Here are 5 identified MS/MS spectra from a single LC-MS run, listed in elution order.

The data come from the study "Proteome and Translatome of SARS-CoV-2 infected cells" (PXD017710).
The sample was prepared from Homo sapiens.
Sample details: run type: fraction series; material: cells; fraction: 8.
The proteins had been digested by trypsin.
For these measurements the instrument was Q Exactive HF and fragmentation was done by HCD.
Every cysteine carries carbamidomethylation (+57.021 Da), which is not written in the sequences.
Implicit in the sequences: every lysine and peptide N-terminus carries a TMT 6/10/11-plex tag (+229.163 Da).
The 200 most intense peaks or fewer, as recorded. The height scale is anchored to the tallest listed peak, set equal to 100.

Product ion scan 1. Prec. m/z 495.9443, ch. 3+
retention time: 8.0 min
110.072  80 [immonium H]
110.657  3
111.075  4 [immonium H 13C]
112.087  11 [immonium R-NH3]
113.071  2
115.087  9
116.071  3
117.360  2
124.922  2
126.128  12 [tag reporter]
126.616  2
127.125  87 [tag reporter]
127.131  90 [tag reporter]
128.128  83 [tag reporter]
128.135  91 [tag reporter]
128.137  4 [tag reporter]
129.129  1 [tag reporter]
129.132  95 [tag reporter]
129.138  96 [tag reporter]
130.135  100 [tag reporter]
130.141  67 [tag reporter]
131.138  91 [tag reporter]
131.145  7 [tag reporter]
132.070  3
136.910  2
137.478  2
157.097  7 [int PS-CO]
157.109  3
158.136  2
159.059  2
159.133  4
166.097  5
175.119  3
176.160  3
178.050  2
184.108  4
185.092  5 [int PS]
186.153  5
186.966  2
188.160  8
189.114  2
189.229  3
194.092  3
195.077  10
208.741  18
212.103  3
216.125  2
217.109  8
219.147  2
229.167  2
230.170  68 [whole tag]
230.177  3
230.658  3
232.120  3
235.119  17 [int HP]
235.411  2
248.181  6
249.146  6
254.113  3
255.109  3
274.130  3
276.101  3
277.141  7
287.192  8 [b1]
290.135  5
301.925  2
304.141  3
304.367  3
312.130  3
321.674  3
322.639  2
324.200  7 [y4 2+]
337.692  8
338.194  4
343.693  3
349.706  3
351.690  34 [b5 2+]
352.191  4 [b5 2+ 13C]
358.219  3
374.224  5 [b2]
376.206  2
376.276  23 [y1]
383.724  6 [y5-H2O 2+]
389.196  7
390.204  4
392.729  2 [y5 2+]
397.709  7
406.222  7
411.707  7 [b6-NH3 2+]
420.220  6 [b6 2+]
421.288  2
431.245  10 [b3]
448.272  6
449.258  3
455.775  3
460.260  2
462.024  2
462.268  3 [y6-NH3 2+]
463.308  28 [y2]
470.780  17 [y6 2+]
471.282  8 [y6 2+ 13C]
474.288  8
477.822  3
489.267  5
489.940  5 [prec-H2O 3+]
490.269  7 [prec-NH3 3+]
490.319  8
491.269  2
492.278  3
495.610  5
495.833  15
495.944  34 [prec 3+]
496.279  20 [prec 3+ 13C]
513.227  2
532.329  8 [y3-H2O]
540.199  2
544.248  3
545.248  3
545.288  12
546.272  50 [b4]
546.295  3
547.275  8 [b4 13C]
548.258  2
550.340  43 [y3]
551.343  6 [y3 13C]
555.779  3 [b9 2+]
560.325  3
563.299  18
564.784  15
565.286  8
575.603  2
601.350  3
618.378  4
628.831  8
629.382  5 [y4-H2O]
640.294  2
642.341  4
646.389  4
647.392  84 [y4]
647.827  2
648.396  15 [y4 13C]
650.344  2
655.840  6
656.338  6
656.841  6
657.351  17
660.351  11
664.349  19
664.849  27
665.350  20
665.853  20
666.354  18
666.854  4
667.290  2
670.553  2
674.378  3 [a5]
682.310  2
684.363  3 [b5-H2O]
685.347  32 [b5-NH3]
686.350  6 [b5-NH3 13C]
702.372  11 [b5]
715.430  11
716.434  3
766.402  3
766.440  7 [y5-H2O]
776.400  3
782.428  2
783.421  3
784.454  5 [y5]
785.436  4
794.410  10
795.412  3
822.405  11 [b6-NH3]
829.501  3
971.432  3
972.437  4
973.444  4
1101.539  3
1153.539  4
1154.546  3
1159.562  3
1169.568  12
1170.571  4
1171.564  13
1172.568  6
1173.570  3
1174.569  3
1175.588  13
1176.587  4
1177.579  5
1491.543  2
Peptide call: GSGDRHPSSK, 99%
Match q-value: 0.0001
Neutral mass: 1484.811 Da

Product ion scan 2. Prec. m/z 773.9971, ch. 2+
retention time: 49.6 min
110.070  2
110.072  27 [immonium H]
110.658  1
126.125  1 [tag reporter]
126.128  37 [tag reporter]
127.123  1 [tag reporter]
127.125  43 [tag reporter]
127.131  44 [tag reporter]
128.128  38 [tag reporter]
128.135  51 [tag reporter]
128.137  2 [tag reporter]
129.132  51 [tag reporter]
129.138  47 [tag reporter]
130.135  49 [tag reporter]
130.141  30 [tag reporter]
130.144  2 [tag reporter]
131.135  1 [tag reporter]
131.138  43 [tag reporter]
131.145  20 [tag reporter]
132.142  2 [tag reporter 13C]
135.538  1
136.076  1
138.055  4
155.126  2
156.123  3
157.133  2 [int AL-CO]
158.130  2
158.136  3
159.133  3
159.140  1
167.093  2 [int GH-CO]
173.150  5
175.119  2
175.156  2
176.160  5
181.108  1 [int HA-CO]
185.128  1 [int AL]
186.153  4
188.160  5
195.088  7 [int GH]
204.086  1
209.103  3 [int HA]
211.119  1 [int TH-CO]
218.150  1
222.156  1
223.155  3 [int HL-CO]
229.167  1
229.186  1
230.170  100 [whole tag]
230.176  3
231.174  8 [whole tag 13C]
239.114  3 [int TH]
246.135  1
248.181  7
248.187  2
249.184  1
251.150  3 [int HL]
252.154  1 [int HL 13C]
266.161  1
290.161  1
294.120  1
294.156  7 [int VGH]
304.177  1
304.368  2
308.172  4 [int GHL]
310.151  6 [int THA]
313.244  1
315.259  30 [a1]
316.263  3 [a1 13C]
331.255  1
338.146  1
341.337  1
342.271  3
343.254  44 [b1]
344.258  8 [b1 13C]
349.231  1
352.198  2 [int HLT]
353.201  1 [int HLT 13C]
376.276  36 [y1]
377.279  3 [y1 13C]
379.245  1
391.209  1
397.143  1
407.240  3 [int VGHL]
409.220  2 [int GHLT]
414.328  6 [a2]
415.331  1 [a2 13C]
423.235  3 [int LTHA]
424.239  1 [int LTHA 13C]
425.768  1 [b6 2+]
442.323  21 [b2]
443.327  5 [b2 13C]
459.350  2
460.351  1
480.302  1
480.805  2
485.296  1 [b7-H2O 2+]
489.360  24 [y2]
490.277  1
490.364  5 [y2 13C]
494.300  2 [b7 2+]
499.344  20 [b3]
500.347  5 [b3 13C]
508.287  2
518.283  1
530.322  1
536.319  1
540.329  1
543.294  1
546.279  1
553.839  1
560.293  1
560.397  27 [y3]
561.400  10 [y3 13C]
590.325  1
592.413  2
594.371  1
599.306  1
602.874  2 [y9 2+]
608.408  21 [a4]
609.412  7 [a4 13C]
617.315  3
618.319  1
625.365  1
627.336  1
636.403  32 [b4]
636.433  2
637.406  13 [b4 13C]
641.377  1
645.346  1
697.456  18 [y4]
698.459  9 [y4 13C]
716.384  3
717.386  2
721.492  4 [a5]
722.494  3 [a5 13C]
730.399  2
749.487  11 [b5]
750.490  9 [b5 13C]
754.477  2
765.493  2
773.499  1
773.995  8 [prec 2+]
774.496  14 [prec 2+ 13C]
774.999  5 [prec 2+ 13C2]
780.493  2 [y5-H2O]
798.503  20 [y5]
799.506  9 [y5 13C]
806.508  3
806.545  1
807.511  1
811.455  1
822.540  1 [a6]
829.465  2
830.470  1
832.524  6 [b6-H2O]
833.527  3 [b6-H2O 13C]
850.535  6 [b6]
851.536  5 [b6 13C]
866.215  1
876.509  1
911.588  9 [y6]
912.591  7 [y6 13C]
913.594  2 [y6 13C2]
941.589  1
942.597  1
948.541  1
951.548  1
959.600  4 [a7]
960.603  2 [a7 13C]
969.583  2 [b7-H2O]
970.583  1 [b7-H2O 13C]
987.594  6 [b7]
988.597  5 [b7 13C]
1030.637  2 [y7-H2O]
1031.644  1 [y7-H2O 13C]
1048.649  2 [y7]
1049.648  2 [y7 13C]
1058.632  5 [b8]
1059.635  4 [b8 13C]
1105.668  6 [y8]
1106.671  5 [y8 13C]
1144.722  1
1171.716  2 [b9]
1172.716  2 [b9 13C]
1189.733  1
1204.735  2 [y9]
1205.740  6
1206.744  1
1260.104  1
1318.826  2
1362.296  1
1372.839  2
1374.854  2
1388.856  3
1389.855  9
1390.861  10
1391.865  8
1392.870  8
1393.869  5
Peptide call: IVGHLTHALK, 99%
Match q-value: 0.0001
Neutral mass: 1545.980 Da

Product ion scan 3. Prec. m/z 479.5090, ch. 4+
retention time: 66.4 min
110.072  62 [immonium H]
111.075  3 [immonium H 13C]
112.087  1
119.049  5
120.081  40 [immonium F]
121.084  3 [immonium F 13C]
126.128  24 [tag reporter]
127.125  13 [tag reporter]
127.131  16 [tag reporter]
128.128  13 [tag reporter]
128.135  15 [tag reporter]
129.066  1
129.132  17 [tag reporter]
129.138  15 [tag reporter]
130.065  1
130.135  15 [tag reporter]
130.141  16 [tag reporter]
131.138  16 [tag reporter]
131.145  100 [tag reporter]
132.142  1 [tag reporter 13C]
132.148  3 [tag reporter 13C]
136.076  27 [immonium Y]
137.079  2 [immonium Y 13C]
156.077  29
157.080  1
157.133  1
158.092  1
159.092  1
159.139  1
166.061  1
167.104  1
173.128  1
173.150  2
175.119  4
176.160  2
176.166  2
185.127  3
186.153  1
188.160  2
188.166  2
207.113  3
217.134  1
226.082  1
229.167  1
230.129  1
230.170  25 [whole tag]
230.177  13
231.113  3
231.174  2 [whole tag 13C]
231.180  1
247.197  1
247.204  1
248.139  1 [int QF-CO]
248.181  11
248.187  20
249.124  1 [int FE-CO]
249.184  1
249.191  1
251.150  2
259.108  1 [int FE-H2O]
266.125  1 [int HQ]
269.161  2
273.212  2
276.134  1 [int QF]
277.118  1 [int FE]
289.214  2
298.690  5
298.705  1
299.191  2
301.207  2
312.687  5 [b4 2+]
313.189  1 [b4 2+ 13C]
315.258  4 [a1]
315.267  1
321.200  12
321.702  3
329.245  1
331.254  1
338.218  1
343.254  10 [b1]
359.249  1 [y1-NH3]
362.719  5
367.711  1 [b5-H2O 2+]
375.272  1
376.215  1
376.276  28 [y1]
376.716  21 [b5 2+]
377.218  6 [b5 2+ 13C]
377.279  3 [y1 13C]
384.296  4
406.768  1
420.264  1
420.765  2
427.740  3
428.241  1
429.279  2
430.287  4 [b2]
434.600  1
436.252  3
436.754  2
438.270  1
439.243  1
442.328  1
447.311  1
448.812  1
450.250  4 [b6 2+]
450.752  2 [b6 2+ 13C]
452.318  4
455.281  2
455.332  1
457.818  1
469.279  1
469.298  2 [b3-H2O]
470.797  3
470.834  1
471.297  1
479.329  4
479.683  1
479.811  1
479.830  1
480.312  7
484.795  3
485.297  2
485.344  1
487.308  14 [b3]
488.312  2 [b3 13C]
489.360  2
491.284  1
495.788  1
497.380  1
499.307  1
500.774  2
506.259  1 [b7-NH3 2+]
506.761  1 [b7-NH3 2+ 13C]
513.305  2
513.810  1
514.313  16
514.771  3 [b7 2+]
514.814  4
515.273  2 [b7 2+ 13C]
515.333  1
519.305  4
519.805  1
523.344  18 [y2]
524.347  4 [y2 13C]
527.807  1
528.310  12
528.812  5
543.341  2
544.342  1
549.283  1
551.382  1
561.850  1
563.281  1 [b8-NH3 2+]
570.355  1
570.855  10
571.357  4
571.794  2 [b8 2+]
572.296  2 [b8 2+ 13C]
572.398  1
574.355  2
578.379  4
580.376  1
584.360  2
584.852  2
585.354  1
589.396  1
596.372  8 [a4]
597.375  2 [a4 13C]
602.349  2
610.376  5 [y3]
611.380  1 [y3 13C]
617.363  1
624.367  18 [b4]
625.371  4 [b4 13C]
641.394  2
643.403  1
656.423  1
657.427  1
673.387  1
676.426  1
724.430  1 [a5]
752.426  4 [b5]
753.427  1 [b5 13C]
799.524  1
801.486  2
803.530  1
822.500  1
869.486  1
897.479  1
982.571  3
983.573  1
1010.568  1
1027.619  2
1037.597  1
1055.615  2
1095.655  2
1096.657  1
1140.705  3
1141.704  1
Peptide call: LSGHQFENYSFK, 99%
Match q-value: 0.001
Neutral mass: 1914.007 Da

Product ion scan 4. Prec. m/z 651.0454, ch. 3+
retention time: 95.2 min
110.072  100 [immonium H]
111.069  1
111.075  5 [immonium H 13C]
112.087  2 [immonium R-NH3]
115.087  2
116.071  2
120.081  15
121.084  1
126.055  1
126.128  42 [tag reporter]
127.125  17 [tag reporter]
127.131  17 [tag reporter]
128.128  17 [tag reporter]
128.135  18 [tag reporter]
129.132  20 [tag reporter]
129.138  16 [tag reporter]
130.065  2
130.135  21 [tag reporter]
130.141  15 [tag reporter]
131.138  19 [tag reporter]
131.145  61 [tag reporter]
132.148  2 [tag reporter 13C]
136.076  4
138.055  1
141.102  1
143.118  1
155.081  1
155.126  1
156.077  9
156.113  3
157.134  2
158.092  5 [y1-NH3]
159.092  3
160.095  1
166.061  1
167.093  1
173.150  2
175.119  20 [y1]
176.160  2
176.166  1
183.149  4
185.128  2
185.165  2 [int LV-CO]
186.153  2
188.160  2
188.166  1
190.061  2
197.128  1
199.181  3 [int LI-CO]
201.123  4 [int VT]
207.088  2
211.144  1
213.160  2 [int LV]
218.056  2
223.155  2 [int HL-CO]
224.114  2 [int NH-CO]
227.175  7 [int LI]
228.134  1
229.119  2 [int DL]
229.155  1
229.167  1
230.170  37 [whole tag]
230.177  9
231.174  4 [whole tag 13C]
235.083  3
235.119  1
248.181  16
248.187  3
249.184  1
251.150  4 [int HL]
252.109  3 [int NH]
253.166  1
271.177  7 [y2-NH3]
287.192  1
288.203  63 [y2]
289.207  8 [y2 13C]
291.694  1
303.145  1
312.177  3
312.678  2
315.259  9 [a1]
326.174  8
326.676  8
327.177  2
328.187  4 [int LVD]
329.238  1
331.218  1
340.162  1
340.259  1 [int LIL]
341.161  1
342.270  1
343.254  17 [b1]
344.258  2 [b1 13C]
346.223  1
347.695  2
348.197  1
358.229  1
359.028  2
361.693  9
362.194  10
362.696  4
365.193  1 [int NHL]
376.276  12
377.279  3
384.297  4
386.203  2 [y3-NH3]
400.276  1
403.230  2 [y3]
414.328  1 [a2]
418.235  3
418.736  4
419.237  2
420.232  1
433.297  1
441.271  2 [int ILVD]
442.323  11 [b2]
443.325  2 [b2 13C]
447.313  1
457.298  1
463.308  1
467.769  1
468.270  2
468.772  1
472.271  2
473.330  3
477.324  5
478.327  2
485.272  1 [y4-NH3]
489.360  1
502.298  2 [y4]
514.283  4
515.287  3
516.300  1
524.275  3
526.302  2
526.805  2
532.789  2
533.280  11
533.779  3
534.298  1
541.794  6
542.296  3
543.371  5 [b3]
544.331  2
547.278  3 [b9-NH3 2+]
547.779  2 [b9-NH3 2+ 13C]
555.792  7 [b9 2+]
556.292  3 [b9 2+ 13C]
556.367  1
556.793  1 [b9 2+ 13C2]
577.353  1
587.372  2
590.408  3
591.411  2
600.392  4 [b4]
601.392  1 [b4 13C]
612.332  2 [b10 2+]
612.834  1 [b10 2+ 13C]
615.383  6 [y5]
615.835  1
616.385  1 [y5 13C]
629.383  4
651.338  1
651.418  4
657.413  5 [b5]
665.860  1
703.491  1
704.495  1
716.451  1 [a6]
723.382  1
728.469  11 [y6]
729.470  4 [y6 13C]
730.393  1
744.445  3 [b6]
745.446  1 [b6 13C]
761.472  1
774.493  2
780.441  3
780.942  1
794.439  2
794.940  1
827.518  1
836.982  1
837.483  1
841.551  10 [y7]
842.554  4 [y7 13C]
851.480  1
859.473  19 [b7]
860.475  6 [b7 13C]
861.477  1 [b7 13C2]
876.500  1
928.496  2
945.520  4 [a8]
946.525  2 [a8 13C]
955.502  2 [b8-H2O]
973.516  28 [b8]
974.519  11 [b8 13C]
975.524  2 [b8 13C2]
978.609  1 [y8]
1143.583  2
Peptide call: IVTGGSDNHLILVDLR, 99%
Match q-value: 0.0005
Neutral mass: 1950.114 Da

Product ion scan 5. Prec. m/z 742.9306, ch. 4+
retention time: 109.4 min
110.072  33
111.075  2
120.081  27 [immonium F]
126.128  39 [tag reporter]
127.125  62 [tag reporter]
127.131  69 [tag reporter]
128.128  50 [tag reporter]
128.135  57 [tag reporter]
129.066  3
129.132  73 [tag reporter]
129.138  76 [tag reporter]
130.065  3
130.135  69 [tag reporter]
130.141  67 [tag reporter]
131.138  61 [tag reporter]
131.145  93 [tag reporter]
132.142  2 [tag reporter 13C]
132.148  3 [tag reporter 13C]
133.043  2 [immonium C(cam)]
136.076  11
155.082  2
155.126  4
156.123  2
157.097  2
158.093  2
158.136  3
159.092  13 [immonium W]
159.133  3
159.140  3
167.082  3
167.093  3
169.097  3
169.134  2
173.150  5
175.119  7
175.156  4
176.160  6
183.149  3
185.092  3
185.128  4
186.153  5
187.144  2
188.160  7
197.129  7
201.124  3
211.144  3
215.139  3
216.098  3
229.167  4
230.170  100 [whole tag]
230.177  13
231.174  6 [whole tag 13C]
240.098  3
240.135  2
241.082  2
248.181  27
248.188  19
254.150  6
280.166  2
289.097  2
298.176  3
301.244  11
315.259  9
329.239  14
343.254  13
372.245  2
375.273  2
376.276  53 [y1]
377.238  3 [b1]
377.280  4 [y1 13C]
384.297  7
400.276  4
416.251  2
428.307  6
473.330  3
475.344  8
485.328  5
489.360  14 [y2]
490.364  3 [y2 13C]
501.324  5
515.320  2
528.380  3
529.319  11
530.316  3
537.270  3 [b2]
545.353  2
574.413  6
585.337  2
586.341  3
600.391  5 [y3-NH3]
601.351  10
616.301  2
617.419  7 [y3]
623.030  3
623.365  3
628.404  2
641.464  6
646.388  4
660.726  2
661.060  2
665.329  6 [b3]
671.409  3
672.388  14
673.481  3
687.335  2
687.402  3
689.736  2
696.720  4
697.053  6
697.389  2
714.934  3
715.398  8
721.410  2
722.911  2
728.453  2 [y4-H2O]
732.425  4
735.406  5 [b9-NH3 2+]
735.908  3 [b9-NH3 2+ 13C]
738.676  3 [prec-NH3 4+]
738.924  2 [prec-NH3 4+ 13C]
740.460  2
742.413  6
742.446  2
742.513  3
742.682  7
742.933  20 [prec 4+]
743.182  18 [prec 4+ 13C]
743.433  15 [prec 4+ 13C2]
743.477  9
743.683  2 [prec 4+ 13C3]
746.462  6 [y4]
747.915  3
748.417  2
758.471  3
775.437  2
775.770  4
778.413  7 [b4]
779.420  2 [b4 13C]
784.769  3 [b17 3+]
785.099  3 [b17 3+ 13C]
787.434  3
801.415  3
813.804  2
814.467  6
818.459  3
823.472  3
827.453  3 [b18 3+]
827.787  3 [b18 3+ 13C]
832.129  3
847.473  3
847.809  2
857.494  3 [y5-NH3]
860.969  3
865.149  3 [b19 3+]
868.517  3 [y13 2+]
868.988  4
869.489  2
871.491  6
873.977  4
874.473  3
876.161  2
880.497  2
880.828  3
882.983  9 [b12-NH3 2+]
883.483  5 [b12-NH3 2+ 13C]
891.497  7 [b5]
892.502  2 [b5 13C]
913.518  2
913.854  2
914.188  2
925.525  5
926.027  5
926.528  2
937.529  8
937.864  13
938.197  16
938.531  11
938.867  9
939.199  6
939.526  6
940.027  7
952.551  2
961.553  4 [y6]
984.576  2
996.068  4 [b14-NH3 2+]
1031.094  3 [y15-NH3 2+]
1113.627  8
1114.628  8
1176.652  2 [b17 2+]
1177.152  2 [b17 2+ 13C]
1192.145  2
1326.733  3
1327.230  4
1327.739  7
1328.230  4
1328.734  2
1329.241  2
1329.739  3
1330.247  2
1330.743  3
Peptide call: FCQLLWRPRPPTLLSQEQIK, 99%
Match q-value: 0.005
Neutral mass: 2967.693 Da